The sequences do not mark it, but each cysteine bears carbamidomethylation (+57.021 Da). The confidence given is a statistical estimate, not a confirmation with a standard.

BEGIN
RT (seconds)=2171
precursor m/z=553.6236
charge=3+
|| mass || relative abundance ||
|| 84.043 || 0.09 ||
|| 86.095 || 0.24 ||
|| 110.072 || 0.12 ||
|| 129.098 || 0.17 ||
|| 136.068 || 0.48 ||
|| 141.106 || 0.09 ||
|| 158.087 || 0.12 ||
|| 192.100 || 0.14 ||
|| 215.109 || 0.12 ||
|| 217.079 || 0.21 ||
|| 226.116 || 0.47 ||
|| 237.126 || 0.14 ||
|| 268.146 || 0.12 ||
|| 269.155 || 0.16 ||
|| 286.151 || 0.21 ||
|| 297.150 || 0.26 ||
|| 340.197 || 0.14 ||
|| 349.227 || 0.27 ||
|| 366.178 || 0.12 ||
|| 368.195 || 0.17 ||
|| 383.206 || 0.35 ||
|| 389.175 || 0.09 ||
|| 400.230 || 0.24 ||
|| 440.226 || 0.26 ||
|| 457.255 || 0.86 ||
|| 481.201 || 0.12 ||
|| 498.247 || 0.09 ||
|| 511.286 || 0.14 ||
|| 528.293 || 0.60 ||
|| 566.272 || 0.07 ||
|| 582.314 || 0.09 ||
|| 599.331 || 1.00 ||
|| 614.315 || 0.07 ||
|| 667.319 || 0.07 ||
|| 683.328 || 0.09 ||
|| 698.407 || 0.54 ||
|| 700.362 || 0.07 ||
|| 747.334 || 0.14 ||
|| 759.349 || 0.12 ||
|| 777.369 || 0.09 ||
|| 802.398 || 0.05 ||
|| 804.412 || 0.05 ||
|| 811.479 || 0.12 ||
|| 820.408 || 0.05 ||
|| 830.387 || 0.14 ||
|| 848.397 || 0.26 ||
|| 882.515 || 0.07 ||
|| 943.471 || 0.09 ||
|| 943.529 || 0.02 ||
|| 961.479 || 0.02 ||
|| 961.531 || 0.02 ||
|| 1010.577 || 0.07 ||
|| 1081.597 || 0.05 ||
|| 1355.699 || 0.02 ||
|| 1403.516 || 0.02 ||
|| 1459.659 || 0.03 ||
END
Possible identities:
1. YTDTPAGAALVAAGPQR	very strong, 99%
Modified residues: none; Mass error: +4.0 ppm; Explained intensity: 68%; Precursor neutral mass: 1657.849 Da
Annotation: y6 at 599.33 | y4 at 457.26 | y5 at 528.29 | y7 at 698.41 | internal PQ at 226.12 | y3-NH3 at 383.21 | y4-NH3 at 440.23 | b9 at 848.40 | immonium L/I at 86.10 | y3 at 400.23 | y2-NH3 at 286.15 | internal PAGAA at 368.20 | y3-NH3^2 at 192.10 | a2 at 237.13 | y5-NH3 at 511.29 | b9-H2O at 830.39 | y1-NH3 at 158.09 | b4 at 481.20 | b8-H2O at 759.35 | y8 at 811.48 | immonium Q-NH3 at 84.04 | y6-NH3 at 582.31 | b8 at 777.37 | b10-H2O at 943.47 | y9 at 882.52 | y11 at 1010.58 | y12 at 1081.60 | b10 at 961.48

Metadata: Peptides were generated by digestion with trypsin.